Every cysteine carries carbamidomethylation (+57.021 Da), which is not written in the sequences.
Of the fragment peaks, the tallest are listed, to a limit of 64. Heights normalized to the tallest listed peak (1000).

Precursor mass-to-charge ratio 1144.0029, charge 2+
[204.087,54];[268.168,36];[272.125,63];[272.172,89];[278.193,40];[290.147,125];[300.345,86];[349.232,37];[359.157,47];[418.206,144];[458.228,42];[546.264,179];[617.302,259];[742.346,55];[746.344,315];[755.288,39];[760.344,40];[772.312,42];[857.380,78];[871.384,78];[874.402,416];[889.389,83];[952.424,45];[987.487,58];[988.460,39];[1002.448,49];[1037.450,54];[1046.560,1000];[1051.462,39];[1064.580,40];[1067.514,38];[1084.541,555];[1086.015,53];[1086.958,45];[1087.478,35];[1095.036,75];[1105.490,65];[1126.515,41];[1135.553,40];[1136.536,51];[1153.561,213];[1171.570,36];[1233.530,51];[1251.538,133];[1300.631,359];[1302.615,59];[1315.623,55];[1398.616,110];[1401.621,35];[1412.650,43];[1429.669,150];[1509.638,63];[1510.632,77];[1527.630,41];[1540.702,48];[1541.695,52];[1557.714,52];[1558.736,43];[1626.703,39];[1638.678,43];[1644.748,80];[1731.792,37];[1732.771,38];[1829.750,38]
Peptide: VSVGDSSQEFS[+79.9663]PIQEAQQDR (confidence 0.99)
Error: +4.9 ppm
Explained intensity: 60%
Backbone bonds with an ion: 12 of 19
Precursor neutral mass: 2285.991 Da
Interpreted peaks: b3-H2O at 268.168 | int(VGD) at 272.125 | y2 at 290.147 | int(SVGD) at 359.157 | y3 at 418.206 | b5 at 458.228 | y4 at 546.264 | y5 at 617.302 | y6 at 746.344 | b8 at 760.344 | y7-NH3 at 857.380 | b9-H2O at 871.384 | y7 at 874.402 | b9 at 889.389 | y17-H3PO4++ at 952.424 | y8 at 987.487 | y9-NH3 at 1067.514 | y9 at 1084.541 | b11-H3PO4 at 1105.490 | y10-H3PO4 at 1153.561 | y10-H2O at 1233.530 | y10 at 1251.538 | y11-H3PO4 at 1300.631 | b13-H3PO4 at 1315.623 | y11 at 1398.616 | y12-H3PO4 at 1429.669 | y12-H2O at 1509.638 | y12-NH3 at 1510.632 | y13-NH3 at 1638.678 | y15-H3PO4 at 1731.792

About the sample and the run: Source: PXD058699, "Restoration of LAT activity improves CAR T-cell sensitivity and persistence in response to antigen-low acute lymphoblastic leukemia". Sample origin: Homo sapiens. Cleaved with trypsin. Data were collected with HCD fragmentation on Q Exactive HF-X.